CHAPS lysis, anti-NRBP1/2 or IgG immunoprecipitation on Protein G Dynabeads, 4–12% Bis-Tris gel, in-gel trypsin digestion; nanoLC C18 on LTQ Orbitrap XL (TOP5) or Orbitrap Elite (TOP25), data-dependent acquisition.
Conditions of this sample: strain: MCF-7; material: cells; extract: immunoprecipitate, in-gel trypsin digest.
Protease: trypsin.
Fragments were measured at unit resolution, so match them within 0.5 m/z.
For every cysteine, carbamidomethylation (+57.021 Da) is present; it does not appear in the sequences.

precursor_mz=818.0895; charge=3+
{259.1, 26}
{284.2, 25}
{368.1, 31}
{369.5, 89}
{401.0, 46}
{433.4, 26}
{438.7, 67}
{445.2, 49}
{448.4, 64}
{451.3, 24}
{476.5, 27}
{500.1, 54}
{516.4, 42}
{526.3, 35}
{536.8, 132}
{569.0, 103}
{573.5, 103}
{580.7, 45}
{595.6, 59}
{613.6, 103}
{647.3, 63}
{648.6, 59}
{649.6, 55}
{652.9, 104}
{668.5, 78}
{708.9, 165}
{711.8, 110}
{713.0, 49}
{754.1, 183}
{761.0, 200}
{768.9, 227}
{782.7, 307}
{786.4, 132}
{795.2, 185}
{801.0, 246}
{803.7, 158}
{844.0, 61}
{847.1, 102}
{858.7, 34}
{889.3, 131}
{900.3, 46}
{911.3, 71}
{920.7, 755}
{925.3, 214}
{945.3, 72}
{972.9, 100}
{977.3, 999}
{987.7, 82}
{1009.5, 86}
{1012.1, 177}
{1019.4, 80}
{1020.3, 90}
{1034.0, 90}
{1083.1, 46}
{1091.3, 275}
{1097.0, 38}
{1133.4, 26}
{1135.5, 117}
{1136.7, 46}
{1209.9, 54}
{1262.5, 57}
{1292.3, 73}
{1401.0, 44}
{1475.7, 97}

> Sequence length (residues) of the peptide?
Peptide length = 21 residues.

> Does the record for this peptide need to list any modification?
Yes, the following: oxidation on M7.

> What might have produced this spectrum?
GDVDILM[+15.9949]EFLLNVTTAPEFRR (near certain)

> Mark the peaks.
y7++ (438.7) | y12++ (708.9) | y13++ (782.7) | y14++ (847.1) | y15++ (920.7) | y17++ (1034.0) | y18++ (1091.3) | y19+++ (761.0) | b5 (500.1) | b8 (889.3) | b11 (1262.5) | b13 (1475.7) | y8 or y16++ (977.3)